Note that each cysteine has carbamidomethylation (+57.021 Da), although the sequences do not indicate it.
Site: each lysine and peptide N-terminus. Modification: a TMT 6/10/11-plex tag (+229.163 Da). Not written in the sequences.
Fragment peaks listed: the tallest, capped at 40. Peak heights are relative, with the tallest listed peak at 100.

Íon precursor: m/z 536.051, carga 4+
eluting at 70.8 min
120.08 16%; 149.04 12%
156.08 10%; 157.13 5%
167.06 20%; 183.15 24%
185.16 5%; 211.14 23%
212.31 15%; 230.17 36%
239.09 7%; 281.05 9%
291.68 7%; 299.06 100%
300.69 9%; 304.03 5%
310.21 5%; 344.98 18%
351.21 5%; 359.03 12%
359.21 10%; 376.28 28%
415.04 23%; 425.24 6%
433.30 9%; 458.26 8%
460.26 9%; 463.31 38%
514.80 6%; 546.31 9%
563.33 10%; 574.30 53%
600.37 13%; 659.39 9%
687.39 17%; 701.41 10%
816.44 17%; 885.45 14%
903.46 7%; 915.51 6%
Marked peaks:
376.28 y1
463.31 y2
600.37 y3
300.69 y3(2+)
701.41 y4
351.21 y4(2+)
915.51 y6
458.26 y6(2+)
514.80 y7(2+)
563.33 y8(2+)
359.21 b1
460.26 b2
574.30 b3
687.39 b4
816.44 b5
903.46 b6
291.68 y3-H2O(2+)
885.45 b6-H2O
546.31 a3
659.39 a4
183.15 int(LP-CO)
211.14 int(LP)
310.21 int(PLV)
425.24 int(PLVD)
230.17 whole tag
Proposed sequence: ETNLESLPLVDTHSK
Confidence: very high, 99%
Runners-up: none
Mods: only the fixed ones
Molecular formula: C88[13C]8H159N21[15N]2O31
Theoretical neutral mass: 2140.1781 Da
Taxon: Mus musculus

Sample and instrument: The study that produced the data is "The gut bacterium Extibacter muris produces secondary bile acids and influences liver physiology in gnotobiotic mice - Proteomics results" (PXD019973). Species: Mus musculus. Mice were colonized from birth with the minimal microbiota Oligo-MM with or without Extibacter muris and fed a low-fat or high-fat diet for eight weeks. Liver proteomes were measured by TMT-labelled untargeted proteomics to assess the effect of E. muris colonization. Experimental condition: material: liver. Digestion was done with trypsin. Mass spectrometer: Q Exactive HF.